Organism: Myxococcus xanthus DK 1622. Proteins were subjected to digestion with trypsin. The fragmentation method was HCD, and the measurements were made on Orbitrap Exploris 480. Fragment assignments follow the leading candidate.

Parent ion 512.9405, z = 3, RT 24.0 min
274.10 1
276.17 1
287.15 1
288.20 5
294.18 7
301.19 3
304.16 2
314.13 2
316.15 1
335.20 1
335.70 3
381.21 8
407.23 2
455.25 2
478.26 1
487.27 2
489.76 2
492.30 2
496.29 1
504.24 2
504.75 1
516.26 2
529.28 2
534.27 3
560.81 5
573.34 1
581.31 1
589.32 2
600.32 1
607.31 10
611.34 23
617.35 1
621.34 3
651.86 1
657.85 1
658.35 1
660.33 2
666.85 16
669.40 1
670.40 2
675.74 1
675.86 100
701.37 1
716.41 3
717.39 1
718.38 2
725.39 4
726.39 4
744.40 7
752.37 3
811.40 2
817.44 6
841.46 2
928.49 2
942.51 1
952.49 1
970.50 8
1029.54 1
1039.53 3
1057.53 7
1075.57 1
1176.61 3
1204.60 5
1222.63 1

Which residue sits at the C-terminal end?
It is lysine (K).

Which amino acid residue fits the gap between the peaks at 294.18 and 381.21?
The residue mass of serine (S) is 87.03, which matches the gap of 87.03.

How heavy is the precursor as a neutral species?
M = (m/z − 1.00728) × 3 = 1535.800 Da.

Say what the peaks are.
294.18 (y(2) +FK), 381.21 (y(3) +S), 607.31 (y(5) +PE), 304.16 (y(5)^2), 817.44 (y(7) +PL), 487.27 (y(8)^2 +R), 560.81 (y(9)^2 +F), 611.34 (y(10)^2 +T), 675.86 (y(11)^2 +E), 725.39 (y(12)^2 +V), 316.15 (b(3) +SVE), 276.17 (y(2)-H2O), 666.85 (y(11)-H2O^2), 314.13 (internal PES), 534.27 (internal ETFR)

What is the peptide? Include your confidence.
SVETFRPLPESFK
Chance of being right: 99%
Other candidates: none close

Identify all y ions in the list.
y2, y3, y5, y7, y8, y9, y10, y11 and y12.

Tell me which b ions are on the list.
b3.